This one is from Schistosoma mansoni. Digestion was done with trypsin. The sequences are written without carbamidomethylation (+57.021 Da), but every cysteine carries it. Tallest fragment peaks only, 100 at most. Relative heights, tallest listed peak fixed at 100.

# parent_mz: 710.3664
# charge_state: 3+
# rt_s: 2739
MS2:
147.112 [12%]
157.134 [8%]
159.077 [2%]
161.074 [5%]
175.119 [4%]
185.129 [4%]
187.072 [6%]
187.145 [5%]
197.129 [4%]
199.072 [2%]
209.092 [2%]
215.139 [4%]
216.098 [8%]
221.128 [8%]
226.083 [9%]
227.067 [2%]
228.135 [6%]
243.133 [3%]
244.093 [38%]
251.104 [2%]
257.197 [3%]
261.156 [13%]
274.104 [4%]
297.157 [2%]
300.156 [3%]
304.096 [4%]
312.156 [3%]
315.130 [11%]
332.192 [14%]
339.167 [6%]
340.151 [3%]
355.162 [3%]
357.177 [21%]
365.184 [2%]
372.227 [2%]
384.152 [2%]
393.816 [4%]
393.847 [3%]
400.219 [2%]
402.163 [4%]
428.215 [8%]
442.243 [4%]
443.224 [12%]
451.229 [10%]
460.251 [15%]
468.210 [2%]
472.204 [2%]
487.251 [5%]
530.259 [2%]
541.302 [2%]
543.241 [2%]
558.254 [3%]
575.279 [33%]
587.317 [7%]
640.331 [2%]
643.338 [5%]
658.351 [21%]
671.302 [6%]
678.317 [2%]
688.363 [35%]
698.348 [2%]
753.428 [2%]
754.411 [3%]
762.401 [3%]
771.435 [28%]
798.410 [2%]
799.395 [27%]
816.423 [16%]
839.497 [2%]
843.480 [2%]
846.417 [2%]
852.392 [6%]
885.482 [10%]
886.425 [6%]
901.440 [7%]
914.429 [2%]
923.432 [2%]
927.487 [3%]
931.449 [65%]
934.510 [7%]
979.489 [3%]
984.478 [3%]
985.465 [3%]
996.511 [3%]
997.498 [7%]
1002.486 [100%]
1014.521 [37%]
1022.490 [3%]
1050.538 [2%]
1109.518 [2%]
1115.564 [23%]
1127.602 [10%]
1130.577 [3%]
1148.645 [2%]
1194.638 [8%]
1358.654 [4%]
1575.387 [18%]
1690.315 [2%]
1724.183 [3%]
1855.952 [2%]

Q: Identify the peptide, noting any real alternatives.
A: KKQSDAINELADQLDQANK
Certainty: 99%

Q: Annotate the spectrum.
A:
* 147.112 = y1 +K
* 261.156 = y2 +N
* 332.192 = y3 +A
* 460.251 = y4 +Q
* 575.279 = y5 +D
* 688.363 = y6 +L
* 816.423 = y7 +Q
* 931.449 = y8 +D
* 1002.486 = y9 +A
* 1115.564 = y10 +L
* 1358.654 = y12 +NE
* 257.197 = b2 +KK
* 587.317 = b5 +QSD
* 658.351 = b6 +A
* 771.435 = b7 +I
* 885.482 = b8 +N
* 1014.521 = b9 +E
* 1127.602 = b10 +L
* 442.243 = y4-18
* 443.224 = y4-17
* 558.254 = y5-17
* 798.410 = y7-18
* 799.395 = y7-17
* 914.429 = y8-17
* 984.478 = y9-18
* 985.465 = y9-17
* 228.135 = b4-17^2+
* 753.428 = b7-18
* 754.411 = b7-17
* 996.511 = b9-18
* 997.498 = b9-17
* 157.134 = int(AI-28)
* 159.077 = int(DA-28)
* 185.129 = int(AI)
* 187.072 = int(DA)
* 215.139 = int(EL-28)
* 216.098 = int(QS)
* 226.083 = int(NE-18)
* 243.133 = int(EL)
* 244.093 = int(NE)
* 274.104 = int(SDA)
* 300.156 = int(DAI)
* 315.130 = int(ADQ)
* 339.167 = int(INE-18)
* 357.177 = int(INE)
* 402.163 = int(QSDA)
* 428.215 = int(AINE)
* 472.204 = int(DQLD)